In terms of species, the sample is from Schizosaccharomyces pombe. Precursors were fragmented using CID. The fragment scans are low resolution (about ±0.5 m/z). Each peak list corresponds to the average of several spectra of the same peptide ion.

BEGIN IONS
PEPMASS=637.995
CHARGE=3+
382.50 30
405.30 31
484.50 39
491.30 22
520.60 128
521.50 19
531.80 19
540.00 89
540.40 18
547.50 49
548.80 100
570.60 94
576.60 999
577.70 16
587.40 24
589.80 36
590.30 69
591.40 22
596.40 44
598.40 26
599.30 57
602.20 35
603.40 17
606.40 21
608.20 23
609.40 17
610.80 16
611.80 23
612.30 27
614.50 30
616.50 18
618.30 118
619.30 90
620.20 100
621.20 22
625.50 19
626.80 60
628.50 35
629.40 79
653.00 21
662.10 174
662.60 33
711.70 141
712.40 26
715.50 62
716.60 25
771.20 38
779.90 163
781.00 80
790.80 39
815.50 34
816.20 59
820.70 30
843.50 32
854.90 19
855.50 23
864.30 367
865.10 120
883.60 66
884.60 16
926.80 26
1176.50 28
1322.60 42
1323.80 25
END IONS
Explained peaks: y8++ (484.50), b5 (491.30), y13+++ (520.60), y9-H2O++ (540.00), y9++ (548.80), y15-H2O+++ or y15-NH3+++ (570.60), y15+++ (576.60), y5 (587.40), b6 (590.30), b6 M+1 (591.40), b11++ (599.30), y11++ (662.10), y12++ or b13++ (711.70), y6 (715.50), y6 M+1 (716.60), y13++ (779.90), y14++ (815.50), y15++ (864.30), b16++ (883.60), y11 (1322.60)
Best match: ANPAHVPEEHDKPFPVK
Reliability: 99%
Calculated mass: 1910.9639 Da
Explained intensity: 62%
Bonds covered: 10 of 16
Protein: Pyruvate dehydrogenase E1 component subunit alpha, mitochondrial (pda1, Q10489)
Taxon: Schizosaccharomyces pombe
Order not fixed by the main ion series: A1-N2, P7-E8, H10-D11, P13-V16